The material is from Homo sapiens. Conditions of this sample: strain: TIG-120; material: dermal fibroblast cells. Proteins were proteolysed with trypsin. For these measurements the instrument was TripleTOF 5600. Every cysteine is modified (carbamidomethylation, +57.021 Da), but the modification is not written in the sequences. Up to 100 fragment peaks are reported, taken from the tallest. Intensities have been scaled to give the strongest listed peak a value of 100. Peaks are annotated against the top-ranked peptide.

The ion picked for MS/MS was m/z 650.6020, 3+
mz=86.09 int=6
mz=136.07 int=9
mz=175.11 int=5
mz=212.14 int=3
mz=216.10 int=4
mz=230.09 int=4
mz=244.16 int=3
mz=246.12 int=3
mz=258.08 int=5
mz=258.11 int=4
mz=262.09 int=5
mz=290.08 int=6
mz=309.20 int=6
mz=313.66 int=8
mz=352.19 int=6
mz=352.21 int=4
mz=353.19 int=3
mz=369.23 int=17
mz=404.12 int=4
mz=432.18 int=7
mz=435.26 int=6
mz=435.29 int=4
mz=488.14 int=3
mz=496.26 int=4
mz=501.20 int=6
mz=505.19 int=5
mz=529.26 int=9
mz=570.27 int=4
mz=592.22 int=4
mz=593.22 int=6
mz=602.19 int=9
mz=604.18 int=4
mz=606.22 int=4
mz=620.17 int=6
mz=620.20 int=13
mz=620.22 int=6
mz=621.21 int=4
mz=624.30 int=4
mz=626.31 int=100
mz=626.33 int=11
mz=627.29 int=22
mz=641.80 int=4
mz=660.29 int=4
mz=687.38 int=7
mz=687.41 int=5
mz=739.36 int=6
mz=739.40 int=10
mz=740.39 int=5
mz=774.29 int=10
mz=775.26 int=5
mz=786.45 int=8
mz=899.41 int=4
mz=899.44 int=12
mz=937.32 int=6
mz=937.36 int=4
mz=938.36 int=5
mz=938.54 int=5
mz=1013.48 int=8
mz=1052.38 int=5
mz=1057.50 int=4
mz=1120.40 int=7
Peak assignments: 369.23 (y3 +PPR), 529.26 (y4 +C), 626.31 (y5 +P), 313.66 (y5++), 739.40 (y6 +L), 899.44 (y7 +C), 1013.48 (y8 +N), 290.08 (b2 +CE), 404.12 (b3 +N), 620.20 (b5 +TD), 774.29 (b7 +PG), 937.32 (b8 +Y), 352.19 (y3-NH3), 488.14 (b4-NH3), 602.19 (b5-H2O), 262.09 (a2), 216.10 (int NT), 592.22 (int PGYNC), 86.09 (imm L/I), 136.07 (imm Y)
Best candidate: CENTDPGYNCLPCPPR (99%)
Formula: C79H120N24O28S3 | Theoretical neutral mass: 1948.7866 Da | Mass error: -1.2 ppm | Matched intensity: 53% | Bond coverage: 10 of 15 | Species: Homo sapiens | Residues the ladder does not order: C1-E2, T4-D5, P6-G7, P14-R16